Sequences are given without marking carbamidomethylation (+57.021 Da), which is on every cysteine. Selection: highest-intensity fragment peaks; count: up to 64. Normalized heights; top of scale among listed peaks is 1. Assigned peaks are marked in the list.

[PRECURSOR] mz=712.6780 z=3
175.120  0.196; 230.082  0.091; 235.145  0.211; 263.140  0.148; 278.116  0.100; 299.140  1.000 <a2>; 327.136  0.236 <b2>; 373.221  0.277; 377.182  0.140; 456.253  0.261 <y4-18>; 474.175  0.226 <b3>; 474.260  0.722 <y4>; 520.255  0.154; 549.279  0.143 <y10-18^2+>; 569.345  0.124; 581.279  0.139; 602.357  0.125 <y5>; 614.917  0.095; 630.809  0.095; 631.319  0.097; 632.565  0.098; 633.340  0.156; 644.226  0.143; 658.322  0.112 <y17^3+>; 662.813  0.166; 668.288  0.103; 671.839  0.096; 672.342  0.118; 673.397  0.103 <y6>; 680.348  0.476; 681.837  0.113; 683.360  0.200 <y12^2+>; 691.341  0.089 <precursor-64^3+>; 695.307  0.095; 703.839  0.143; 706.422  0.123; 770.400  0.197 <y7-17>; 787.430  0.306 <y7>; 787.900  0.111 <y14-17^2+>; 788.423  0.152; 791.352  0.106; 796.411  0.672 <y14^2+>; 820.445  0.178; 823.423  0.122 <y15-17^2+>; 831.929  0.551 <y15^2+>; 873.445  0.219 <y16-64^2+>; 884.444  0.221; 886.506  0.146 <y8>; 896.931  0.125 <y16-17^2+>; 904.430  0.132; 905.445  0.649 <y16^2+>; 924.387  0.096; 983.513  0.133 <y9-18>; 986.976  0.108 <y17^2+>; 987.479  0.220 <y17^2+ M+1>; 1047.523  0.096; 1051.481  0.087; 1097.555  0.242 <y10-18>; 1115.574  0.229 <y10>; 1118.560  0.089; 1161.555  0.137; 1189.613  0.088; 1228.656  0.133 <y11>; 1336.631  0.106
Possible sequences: {"YYM(+15.99)APEHLNDVNAKPTEK": "near certain, 99%"}
Modifications: oxidation on M3; Mass error: +6.0 ppm; Share of listed intensity explained: 59%; Backbone bonds with an ion: 12 of 17; From protein: Receptor-interacting serine/threonine-protein kinase 1 (RIPK1, Q13546); Residues: 191-208; Taxon: Homo sapiens; Cleavage: one end was not made by the enzyme; Order not shown by the fragments: P5-E6, N9-D10, P15-K18

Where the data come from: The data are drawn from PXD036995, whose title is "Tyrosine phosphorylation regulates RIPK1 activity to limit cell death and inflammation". Species: Homo sapiens. The study asks how tyrosine phosphorylation of RIPK1 regulates TNF-induced cell death and inflammation. For the proteomics part, Flag-tagged human RIPK1 was overexpressed in HEK293T cells and immunoprecipitated to identify associated proteins, including candidate kinases, by LC-MS/MS of excised gel bands. Sample conditions: strain: HEK293T; material: cells; genotype: overexpression of Flag-tagged human RIPK1; treatment: anti-Flag pull-down of Flag-RIPK1; extract: anti-Flag immunoprecipitate, in-gel tryptic digest. Peptides were generated by digestion with trypsin. Acquired on Orbitrap Fusion with HCD.